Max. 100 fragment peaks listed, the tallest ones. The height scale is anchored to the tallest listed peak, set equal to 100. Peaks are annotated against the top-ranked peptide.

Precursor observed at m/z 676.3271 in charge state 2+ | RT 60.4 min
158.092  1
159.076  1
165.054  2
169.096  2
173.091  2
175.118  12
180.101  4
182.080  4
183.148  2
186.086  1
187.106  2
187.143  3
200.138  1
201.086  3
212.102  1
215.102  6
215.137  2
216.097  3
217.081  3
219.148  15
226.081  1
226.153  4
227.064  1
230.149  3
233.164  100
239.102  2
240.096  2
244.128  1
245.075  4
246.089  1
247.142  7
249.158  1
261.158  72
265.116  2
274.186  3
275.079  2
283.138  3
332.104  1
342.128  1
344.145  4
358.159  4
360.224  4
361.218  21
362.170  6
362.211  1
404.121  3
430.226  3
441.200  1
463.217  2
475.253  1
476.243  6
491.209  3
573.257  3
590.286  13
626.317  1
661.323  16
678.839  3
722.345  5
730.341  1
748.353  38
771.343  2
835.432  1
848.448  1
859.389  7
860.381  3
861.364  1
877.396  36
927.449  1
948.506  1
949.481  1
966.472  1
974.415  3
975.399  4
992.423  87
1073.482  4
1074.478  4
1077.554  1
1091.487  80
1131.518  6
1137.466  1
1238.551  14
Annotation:
y1-NH3	158.09
SA internal	159.08
SV-H2O internal	169.10
y1	175.12
AN internal	186.09
SV internal	187.11
VD internal	215.10
ES internal	217.08
FV-CO internal	219.15
DE-H2O internal	227.06
a2	233.16
DE internal	245.08
FV internal	247.14
b2	261.16
y2	274.19
DES internal	332.10
VDE internal	344.15
b3	360.22
y3	361.22
FVD internal	362.17
b4	475.25
y4	476.24
FVDE internal	491.21
y5-NH3	573.26
y5	590.29
y6	661.32
y7-H2O	730.34
y7	748.35
y8	877.40
y9-NH3	975.40
y9	992.42
y10-H2O	1073.48
y10-H2O M+1	1074.48
y10	1091.49
y11	1238.55
Possible peptides:
1) IFVDESANDSVR - secure, 99%
Molecular formula: C57H90N16O22; Calculated mass: 1350.6416 Da; Precursor mass error: -1.4 ppm; Explained intensity: 84%

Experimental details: The digestion used trypsin. Instrument = Q Exactive.